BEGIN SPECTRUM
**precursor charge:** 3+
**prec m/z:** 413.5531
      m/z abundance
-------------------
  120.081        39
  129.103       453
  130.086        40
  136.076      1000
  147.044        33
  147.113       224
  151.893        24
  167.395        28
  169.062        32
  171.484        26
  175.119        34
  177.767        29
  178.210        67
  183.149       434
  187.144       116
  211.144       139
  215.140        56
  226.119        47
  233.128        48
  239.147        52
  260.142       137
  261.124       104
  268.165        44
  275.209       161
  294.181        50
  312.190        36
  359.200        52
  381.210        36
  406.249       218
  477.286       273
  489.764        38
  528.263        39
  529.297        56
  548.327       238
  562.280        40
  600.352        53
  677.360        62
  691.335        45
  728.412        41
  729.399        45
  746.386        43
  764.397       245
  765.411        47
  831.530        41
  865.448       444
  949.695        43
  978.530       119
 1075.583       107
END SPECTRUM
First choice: YPLTSEAAMKK
Probability correct: 99%
Close rivals: n/a
Elemental formula: C55H91N13O17S; Theoretical neutral mass: 1237.6377 Da; Mass error: -0.2 ppm; Matched intensity: 85%; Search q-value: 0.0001; Neutral mass: 1237.637 Da
Explained peaks:
y1: 147.113
y2: 275.209
y3: 406.249
y4: 477.286
y4²⁺: 239.147
y5: 548.327
y6: 677.360
y7: 764.397
y8: 865.448
y9: 978.530
y9²⁺: 489.764
y10: 1075.583
y10³⁺: 359.200
b2: 261.124
b6: 691.335
y1-H2O: 129.103
y1-NH3: 130.086
y7-H2O: 746.386
a2: 233.128
PL-CO internal: 183.149
LT-CO internal: 187.144
PL internal: 211.144
LT internal: 215.140
MK internal: 260.142
PLT-H2O internal: 294.181
PLT internal: 312.190
Imm-Y: 136.076

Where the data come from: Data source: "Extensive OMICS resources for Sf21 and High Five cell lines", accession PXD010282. The study covers Spodoptera frugiperda and Trichoplusia ni. Protein digestion was performed with trypsin. These are deconvoluted peaks, so an ion of higher charge, the precursor included, can appear at its 1+ m/z.